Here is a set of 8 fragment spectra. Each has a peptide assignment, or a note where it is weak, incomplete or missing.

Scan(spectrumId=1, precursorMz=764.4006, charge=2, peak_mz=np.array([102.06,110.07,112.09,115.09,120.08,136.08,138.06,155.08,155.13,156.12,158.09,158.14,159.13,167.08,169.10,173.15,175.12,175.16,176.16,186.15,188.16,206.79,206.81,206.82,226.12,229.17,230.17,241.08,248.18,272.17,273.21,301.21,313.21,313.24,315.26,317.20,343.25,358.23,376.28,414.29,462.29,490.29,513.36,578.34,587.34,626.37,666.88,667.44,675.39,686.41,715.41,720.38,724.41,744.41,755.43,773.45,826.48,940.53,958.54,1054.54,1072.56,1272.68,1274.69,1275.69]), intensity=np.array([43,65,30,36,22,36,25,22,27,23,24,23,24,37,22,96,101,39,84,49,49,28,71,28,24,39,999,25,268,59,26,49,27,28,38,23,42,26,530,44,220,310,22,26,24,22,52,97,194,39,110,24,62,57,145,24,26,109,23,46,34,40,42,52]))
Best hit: [TMT6plex]-PYPVS[Phospho]PSDK[TMT6plex] - 90%
Calculated mass: 1526.7788 Da; Species: Homo sapiens; Observed mass: 1526.787 Da; Order not fixed by the main ion series: P1-Y2, S7-D8
Annotation: 376.28 -> y1, 578.34 -> y3, 675.39 -> y4, 490.29 -> b2, 587.34 -> b3, 686.41 -> b4, 744.41 -> y5-H3PO4, 940.53 -> y7-H3PO4, 755.43 -> b5-H3PO4, 1054.54 -> b8-H3PO4, 462.29 -> a2, 715.41 -> precursor-H3PO4++, 136.08 -> immonium Y, 230.17 -> tag ion

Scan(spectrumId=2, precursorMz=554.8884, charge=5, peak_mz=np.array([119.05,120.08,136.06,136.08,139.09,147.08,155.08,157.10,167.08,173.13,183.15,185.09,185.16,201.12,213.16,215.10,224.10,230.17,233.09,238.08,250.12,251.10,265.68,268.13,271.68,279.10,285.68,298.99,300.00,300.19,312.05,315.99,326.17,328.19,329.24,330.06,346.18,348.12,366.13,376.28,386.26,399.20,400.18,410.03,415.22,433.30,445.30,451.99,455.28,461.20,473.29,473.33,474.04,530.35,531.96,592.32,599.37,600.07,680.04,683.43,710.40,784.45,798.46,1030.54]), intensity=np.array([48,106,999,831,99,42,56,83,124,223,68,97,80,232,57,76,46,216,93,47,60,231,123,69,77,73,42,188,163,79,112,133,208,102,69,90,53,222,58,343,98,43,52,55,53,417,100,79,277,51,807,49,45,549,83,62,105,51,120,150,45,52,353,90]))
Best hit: no peptide assigned
Observed mass: 2769.406 Da

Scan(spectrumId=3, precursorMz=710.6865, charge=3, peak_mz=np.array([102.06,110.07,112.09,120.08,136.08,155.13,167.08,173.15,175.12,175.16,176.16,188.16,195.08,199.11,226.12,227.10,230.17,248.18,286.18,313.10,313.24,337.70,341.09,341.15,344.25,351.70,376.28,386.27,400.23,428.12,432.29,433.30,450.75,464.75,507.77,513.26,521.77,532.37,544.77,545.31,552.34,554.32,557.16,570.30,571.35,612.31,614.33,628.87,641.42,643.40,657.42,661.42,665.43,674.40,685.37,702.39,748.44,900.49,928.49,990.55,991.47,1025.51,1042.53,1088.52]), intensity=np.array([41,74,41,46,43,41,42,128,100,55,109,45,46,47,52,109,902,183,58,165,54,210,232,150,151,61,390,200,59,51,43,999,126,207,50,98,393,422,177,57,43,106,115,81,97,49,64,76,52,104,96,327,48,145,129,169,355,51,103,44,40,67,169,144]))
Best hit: [TMT6plex]-RGQMPENPY[Phospho]SEVGK[TMT6plex] - 70%; else [TMT6plex]-RGQMPENPYS[Phospho]EVGK[TMT6plex] - 30%
Species: Homo sapiens; Observed mass: 2129.038 Da
Annotation, assuming the first: 376.28 -> y1, 433.30 -> y2, 532.37 -> y3, 748.44 -> y5, 991.47 -> y6, 1088.52 -> y7, 544.77 -> y7++, 386.27 -> b1, 571.35 -> b3, 286.18 -> b3++, 702.39 -> b4, 351.70 -> b4++, 400.23 -> b5++, 928.49 -> b6, 464.75 -> b6++, 1042.53 -> b7, 521.77 -> b7++, 570.30 -> b8++, 643.40 -> y4-H2O, 554.32 -> b3-NH3, 685.37 -> b4-NH3, 1025.51 -> b7-NH3, 513.26 -> b7-NH3++, 674.40 -> a4, 900.49 -> a6, 199.11 -> PE-CO internal, 227.10 -> PE internal, 313.10 -> PY[Phospho]-CO internal, 341.09 -> PY[Phospho] internal, 341.15 -> PEN internal, 428.12 -> PY[Phospho]S internal, 557.16 -> PY[Phospho]SE internal, 102.06 -> immonium E, 112.09 -> immonium R-NH3, 136.08 -> immonium Y, 230.17 -> tag ion

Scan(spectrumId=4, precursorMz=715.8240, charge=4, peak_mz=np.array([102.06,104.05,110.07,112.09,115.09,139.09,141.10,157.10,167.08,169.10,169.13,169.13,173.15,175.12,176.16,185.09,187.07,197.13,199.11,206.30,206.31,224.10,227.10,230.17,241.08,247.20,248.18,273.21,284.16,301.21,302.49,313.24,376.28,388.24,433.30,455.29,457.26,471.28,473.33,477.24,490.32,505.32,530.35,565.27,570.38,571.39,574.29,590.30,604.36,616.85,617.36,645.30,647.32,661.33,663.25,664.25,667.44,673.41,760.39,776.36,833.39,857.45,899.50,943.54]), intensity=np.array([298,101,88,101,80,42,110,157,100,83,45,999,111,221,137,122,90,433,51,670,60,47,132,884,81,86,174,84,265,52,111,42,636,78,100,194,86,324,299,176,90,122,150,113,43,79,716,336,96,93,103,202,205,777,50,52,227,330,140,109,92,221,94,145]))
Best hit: no reliable match
Observed mass: 2859.267 Da

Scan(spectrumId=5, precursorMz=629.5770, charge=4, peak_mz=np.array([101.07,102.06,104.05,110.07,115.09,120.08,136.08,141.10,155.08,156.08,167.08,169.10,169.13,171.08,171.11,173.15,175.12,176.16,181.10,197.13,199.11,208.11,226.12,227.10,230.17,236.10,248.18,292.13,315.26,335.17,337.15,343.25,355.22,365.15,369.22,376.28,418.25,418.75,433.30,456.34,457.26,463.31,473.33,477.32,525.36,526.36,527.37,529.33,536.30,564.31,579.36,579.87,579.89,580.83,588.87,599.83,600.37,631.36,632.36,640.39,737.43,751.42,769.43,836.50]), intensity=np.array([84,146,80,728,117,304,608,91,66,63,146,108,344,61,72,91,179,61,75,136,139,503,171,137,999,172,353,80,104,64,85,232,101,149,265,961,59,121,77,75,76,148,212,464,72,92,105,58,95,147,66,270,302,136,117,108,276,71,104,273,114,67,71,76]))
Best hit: not identified
Observed mass: 2514.279 Da

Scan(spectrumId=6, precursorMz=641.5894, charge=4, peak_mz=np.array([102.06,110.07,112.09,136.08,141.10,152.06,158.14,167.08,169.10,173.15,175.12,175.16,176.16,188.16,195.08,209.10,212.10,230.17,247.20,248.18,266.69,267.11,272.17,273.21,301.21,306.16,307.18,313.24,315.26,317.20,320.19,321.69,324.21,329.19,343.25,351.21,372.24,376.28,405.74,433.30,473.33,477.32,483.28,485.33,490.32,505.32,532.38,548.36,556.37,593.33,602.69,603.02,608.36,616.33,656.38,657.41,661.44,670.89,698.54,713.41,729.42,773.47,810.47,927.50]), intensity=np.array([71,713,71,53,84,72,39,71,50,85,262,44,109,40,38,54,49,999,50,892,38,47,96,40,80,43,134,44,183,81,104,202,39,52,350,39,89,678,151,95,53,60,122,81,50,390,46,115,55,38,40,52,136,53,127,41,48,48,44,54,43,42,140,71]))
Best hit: unidentified
Observed mass: 2562.328 Da

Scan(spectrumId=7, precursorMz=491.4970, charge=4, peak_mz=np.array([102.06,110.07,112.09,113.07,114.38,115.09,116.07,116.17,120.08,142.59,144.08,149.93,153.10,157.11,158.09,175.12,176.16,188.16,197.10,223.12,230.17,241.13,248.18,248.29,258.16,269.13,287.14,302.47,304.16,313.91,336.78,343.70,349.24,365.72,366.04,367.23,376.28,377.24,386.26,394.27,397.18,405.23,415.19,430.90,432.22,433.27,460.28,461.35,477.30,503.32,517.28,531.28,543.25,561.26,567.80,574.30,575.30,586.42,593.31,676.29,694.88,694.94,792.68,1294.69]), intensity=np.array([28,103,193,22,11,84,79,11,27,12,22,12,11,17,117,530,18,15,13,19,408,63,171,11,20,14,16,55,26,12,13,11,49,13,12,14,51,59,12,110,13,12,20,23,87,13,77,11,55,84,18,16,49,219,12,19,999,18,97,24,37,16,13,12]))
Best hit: [TMT6plex]-FT[Phospho]DTRK[TMT6plex]DEQER - 80%; else [TMT6plex]-FTDT[Phospho]RK[TMT6plex]DEQER - 15%
Species: Homo sapiens; Observed mass: 1961.959 Da
Annotation, assuming the first: 175.12 -> y1, 304.16 -> y2, 432.22 -> y3, 561.26 -> y4, 676.29 -> y5, 517.28 -> y6++, 430.90 -> y8+++, 377.24 -> b1, 157.11 -> y1-H2O, 158.09 -> y1-NH3, 287.14 -> y2-NH3, 415.19 -> y3-NH3, 543.25 -> y4-H2O, 460.28 -> b2-H3PO4, 575.30 -> b3-H3PO4, 349.24 -> a1, 258.16 -> TR internal, 102.06 -> immonium E, 112.09 -> immonium R-NH3, 120.08 -> immonium F, 230.17 -> tag ion

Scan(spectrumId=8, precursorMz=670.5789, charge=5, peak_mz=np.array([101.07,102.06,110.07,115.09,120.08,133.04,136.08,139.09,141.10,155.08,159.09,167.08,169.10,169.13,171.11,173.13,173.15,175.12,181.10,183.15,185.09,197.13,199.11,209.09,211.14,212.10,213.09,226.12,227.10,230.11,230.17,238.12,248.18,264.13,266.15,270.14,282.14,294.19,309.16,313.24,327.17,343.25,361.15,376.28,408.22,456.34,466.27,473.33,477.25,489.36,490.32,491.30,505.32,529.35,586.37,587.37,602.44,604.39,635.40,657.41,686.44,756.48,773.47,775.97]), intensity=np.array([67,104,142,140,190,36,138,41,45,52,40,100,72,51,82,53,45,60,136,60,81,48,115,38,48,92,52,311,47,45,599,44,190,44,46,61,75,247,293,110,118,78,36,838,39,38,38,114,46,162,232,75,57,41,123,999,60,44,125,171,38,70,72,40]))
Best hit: unknown
Observed mass: 3347.858 Da

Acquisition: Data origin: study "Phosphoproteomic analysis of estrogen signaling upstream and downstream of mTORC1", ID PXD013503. Organism(s): Homo sapiens. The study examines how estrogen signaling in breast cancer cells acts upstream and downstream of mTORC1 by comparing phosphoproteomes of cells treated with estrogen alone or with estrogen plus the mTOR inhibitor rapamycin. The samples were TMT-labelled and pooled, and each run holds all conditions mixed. Instrument: Q Exactive.